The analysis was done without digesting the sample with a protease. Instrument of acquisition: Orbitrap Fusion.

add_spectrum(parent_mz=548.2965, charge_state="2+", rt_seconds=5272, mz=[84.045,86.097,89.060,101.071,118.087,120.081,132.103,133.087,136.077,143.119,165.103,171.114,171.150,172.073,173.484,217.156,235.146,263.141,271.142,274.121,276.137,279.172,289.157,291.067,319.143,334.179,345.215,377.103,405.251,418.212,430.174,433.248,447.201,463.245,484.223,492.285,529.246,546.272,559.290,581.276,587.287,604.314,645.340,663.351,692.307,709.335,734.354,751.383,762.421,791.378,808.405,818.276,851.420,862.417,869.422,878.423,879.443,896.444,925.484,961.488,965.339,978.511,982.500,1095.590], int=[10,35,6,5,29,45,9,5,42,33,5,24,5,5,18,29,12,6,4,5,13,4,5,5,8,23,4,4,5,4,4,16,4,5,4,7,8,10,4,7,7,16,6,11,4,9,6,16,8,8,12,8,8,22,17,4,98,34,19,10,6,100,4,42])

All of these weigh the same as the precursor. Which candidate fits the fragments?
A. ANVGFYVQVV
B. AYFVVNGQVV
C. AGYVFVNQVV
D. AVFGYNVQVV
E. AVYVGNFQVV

Option E: AVYVGNFQVV. b and y ions with a match: 6 for A, 6 for B, 6 for C, 8 for D and 14 for E.

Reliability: 0.99
Assigned peaks:
immonium Q-NH3: 84.045
immonium Q: 101.071
y1: 118.087
immonium F: 120.081
immonium Y: 136.077
a2: 143.119
b2: 171.114
int. GN: 172.073
y2: 217.156
int. VY-CO: 235.146
int. VY: 263.141
int. VGN: 271.142
int. FQ: 276.137
int. GNF: 319.143
b3: 334.179
y3: 345.215
a4: 405.251
int. VGNF: 418.212
b4: 433.248
int. GNFQ: 447.201
y4: 492.285
b6-NH3: 587.287
b6: 604.314
y6: 663.351
b7-NH3: 734.354
b7: 751.383
y7: 762.421
b8-NH3: 862.417
b8: 879.443
y8: 925.484
b9-NH3: 961.488
b9: 978.511
parent: 1095.590